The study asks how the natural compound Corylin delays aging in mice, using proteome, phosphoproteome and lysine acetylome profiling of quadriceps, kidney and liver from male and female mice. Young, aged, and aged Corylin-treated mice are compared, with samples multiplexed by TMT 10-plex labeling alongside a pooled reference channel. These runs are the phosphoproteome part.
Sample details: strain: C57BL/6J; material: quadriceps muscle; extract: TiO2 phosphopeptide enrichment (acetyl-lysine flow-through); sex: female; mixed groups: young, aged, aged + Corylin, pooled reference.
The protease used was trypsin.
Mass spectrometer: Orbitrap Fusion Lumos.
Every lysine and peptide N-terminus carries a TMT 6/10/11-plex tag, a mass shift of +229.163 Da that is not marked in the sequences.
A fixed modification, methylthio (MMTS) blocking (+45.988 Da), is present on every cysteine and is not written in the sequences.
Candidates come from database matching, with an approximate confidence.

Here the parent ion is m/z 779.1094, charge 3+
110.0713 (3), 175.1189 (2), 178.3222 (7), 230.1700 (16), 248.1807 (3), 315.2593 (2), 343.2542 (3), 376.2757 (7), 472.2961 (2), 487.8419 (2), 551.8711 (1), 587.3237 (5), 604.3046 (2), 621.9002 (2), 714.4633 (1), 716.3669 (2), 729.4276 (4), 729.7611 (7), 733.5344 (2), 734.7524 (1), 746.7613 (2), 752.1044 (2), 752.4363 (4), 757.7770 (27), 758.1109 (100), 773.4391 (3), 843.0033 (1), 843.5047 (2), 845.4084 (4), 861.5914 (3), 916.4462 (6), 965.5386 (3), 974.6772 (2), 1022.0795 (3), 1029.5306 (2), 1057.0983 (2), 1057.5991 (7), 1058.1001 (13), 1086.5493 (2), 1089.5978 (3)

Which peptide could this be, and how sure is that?
IEDEQ[Deamidated]ALGM[Oxidation]QLQKK
Reliability: 99%

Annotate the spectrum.
376.2757 is y_1+ | 733.5344 is y_2+ | 861.5914 is y_3+ | 974.6772 is y_4+ | 487.8419 is y_4++ | 551.8711 is y_5++ | 343.2542 is b_1+ | 472.2961 is b_2+ | 587.3237 is b_3+ | 716.3669 is b_4+ | 845.4084 is b_5+ | 916.4462 is b_6+ | 1029.5306 is b_7+ | 1086.5493 is b_8+ | 315.2593 is a_1+ | 757.7770 is parent-CH4SO+++ | 773.4391 is parent-NH3+++ | 230.1700 is intact tag

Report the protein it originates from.
Myosin-4 (Myh4, Q5SX39), residues 1098 to 1111; it is shared, with other genes numbering 1.

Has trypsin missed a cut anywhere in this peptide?
Total missed: 1 (after K13).

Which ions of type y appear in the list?
y1, y2, y3, y4 and y5.

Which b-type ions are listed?
b1, b2, b3, b4, b5, b6, b7 and b8.